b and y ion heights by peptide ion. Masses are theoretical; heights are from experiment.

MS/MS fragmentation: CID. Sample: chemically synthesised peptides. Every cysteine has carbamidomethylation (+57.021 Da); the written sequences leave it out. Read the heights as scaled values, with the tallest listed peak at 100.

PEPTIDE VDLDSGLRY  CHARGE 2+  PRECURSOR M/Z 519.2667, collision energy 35
182.08	17	y1
215.10	43	b2
328.19	19	b3
338.18	30	y2
355.68	1	y6^2
412.22	18	y7^2
428.73	47	b8^2
443.21	35	b4
451.27	12	y3
469.73	3	y8^2
508.29	46	y4
530.25	8	b5
587.27	5	b6
595.32	89	y5
700.35	13	b7
710.35	88	y6
823.43	100	y7
856.45	40	b8
938.46	19	y8

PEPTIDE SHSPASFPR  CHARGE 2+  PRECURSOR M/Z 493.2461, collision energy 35
225.10	57	b2
272.17	2	y2
312.13	37	b3
419.24	1	y3
449.73	5	y8^2
480.22	1	b5
506.27	2	y4
577.31	1	y5
674.36	100	y6
714.32	2	b7
761.39	88	y7

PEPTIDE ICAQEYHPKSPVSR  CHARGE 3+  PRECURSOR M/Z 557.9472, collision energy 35
274.12	8	b2
345.16	2	b3
385.73	4	y7^2
454.26	2	y8^2
458.27	1	y4
535.79	7	y9^2
545.30	2	y5
600.31	6	y10^2
602.26	2	b5
656.31	3	b11^2
664.34	12	y11^2
699.86	100	y12^2
770.45	5	y7
779.88	26	y13^2
902.38	1	b7

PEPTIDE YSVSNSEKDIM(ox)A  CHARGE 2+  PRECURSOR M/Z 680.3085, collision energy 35
237.09	25	y2
251.10	4	b2
350.17	8	y3
437.20	5	b4
462.21	2	y8^2
465.20	3	y4
505.73	4	y9^2
551.25	7	b5
555.26	14	y10^2
562.27	5	b10^2
593.30	11	y5
598.78	4	y11^2
635.78	87	b11^2
638.28	5	b6
722.34	13	y6
767.32	6	b7
809.37	25	y7
895.42	6	b8
923.41	21	y8
1010.45	60	y9
1109.51	9	y10
1123.53	100	b10
1196.55	2	y11

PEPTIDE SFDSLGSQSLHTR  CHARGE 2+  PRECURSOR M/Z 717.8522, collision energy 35
235.11	2	b2
276.17	10	y2
350.13	6	b3
413.23	21	y3
414.72	4	y7^2
437.17	8	b4
443.23	2	y8^2
499.77	4	y9^2
526.31	11	y4
543.29	29	y10^2
550.25	6	b5
600.80	22	y11^2
607.27	2	b6
613.34	25	y5
630.80	2	b12^2
674.34	2	y12^2
694.30	5	b7
741.40	19	y6
822.36	4	b8
828.43	24	y7
885.45	100	y8
909.39	2	b9
998.54	15	y9
1022.48	5	b10
1085.57	6	y10
1159.54	19	b11
1200.60	8	y11
1260.59	6	b12

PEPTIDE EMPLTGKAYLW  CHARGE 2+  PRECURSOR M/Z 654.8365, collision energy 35
205.10	14	y1
261.09	4	b2
318.18	7	y2
471.23	2	b4
481.24	2	y3
524.79	100	y9^2
552.28	4	y4
552.79	11	b10^2
572.27	4	b5
590.32	1	y10^2
680.38	2	y5
737.40	16	y6
757.39	2	b7
828.43	1	b8
838.45	10	y7
951.53	2	y8
991.49	5	b9
1048.58	16	y9
1104.58	24	b10

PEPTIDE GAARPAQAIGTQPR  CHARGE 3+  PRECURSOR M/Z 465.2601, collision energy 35
272.17	12	y2
326.68	12	b7^2
336.20	6	y6^2
362.20	26	b8^2
371.71	4	y7^2
400.23	3	y3
418.74	100	b9^2
447.25	13	b10^2
453.26	5	b5
497.78	6	b11^2
501.28	10	y4
524.29	2	b6
558.30	46	y5
561.80	13	b12^2
633.36	5	y12^2
652.35	5	b7
671.38	5	y6
723.39	20	b8
742.42	3	y7
836.47	2	b9

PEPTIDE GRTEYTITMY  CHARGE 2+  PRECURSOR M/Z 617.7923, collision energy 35
182.08	11	y1
313.12	31	y2
414.17	44	y3
444.22	11	b4
461.74	35	b8^2
527.25	100	y4
607.28	11	b5
628.30	5	y5
708.33	13	b6
791.36	4	y6
821.42	98	b7
922.46	84	b8
1053.50	64	b9

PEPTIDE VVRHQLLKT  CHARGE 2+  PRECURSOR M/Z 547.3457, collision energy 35
248.16	7	y2
310.68	3	b5^2
355.25	3	b3
361.24	3	y3
367.23	19	b6^2
423.77	29	b7^2
448.28	3	y7^2
474.33	17	y4
487.82	100	b8^2
492.30	5	b4
620.36	8	b5
733.45	23	b6
739.45	1	y6
846.53	46	b7
895.55	1	y7

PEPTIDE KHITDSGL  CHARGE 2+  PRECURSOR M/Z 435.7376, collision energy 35
132.10	9	y1
189.12	18	y2
266.16	19	b2
276.16	26	y3
341.68	5	b6^2
370.19	25	b7^2
371.69	2	y7^2
379.25	100	b3
391.18	16	y4
480.29	21	b4
492.23	64	y5
595.32	32	b5
605.31	27	y6
682.35	22	b6
739.37	37	b7
742.37	5	y7

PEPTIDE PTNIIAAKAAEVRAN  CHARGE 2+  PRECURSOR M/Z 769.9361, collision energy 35
313.15	12	b3
426.23	25	b4
429.74	8	y8^2
459.27	21	y4
539.32	12	b5
540.81	12	b11^2
557.32	17	y11^2
588.31	8	y5
610.36	21	b6
613.86	8	y12^2
659.35	29	y6
668.39	29	b13^2
670.89	12	y13^2
681.39	38	b7
703.91	100	b14^2
721.41	17	y14^2
730.38	50	y7
809.49	12	b8
858.48	21	y8
880.53	17	b9
929.52	29	y9
951.56	4	b10
1000.55	50	y10
1080.60	17	b11
1113.64	29	y11
1179.67	4	b12

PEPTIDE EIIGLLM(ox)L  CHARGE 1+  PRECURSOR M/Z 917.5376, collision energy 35
279.14	7	y2
356.22	3	b3
392.22	30	y3
413.24	11	b4
505.31	5	y4
526.32	41	b5
562.33	37	y5
639.41	57	b6
675.41	85	y6
786.44	100	b7

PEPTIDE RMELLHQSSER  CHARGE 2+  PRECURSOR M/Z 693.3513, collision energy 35
288.15	11	b2
303.65	2	y5^2
304.16	6	y2
372.18	9	y6^2
391.19	15	y3
417.19	44	b3
454.74	26	b7^2
478.23	15	y4
485.26	4	y8^2
498.26	18	b8^2
530.28	20	b4
541.77	7	b9^2
549.78	3	y9^2
606.28	51	y5
615.30	37	y10^2
643.36	56	b5
743.34	49	y6
780.42	60	b6
856.43	28	y7
908.48	33	b7
969.51	86	y8
995.51	8	b8
1082.54	8	b9
1098.55	32	y9
1211.58	100	b10
1229.59	79	y10

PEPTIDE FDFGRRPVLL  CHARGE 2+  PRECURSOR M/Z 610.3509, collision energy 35
245.19	2	y2
405.77	2	y7^2
441.31	1	y4
479.30	100	y8^2
488.26	3	b8^2
536.82	4	y9^2
544.80	13	b9^2
597.41	1	y5
779.39	2	b6
975.52	2	b8